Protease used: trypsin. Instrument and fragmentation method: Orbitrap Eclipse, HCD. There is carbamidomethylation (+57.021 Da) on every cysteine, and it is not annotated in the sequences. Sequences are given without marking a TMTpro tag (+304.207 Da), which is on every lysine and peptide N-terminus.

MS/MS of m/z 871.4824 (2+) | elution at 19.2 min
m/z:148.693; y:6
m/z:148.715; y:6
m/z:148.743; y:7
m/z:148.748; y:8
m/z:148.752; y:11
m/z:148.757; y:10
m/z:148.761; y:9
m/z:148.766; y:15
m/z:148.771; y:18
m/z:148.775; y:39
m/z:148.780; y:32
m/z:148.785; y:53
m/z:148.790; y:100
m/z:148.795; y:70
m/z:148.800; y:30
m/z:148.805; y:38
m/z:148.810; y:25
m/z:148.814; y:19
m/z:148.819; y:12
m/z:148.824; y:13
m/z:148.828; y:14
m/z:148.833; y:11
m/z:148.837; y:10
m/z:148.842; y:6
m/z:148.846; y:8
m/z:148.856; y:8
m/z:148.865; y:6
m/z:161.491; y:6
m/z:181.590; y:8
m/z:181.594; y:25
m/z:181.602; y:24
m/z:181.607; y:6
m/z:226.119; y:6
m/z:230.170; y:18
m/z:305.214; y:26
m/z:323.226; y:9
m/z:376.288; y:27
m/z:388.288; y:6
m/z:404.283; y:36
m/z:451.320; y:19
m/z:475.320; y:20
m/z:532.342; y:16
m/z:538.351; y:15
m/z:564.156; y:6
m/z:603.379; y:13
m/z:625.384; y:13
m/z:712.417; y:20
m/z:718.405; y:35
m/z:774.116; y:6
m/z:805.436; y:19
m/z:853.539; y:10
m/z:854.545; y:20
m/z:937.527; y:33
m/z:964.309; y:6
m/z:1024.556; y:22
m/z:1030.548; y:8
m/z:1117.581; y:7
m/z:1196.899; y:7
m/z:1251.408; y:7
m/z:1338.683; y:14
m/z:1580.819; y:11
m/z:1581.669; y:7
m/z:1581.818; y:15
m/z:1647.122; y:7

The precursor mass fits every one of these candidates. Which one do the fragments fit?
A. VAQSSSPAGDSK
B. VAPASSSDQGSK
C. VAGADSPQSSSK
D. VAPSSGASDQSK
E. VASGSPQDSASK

C; VAGADSPQSSSK.

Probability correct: 0.99
Fragment annotation:
| m/z | ion |
|---|---|
| 305.214 | whole tag |
| 376.288 | a1 |
| 404.283 | b1 |
| 451.320 | y1 |
| 475.320 | b2 |
| 532.342 | b3 |
| 538.351 | y2 |
| 603.379 | b4 |
| 625.384 | y3 |
| 712.417 | y4 |
| 718.405 | b5 |
| 805.436 | b6 |
| 937.527 | y6 |
| 1024.556 | y7 |
| 1030.548 | b8 |
| 1117.581 | b9 |
| 1338.683 | y11 |